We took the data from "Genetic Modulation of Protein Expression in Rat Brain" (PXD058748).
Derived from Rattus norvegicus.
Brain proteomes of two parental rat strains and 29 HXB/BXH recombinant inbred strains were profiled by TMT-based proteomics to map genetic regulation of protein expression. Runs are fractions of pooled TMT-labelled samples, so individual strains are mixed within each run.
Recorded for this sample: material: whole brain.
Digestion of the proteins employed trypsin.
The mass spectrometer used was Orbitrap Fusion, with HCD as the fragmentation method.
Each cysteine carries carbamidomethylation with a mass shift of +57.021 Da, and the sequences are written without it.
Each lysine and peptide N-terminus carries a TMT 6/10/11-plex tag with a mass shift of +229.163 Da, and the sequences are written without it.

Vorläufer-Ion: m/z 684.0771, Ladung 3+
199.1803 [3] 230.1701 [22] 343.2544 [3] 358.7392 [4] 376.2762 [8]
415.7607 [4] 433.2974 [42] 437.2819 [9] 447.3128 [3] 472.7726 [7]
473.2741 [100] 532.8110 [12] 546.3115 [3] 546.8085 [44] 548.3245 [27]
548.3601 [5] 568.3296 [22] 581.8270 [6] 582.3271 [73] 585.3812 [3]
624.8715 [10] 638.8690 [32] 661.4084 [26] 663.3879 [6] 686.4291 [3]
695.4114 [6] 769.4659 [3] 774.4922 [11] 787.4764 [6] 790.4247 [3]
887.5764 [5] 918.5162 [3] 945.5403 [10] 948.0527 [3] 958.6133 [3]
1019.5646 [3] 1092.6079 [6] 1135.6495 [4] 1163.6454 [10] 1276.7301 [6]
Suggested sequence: KENDFALIIDGK
How sure: high, 99%
Modified residues: only the fixed ones
Monoisotopic mass: 2049.2079 Da
Mass error: +0.8 ppm
Bonds covered: 10 of 11
Source protein: Phospholipid-transporting ATPase (Atp8a1, A6JDA0)
Protein positions: 721-732
Taxon: Rattus norvegicus
Precursor neutral mass: 2049.209 Da
Explained peaks:
230.1701: tag ion
358.7392: b2^2
376.2762: y1
415.7607: b3^2
433.2974: y2
473.2741: b4^2
546.8085: b5^2
548.3245: y3
582.3271: b6^2
638.8690: b7^2
661.4084: y4
695.4114: b8^2
774.4922: y5
887.5764: y6
945.5403: b4
958.6133: y7
1092.6079: b5
1135.6495: a6
1163.6454: b6
1276.7301: b7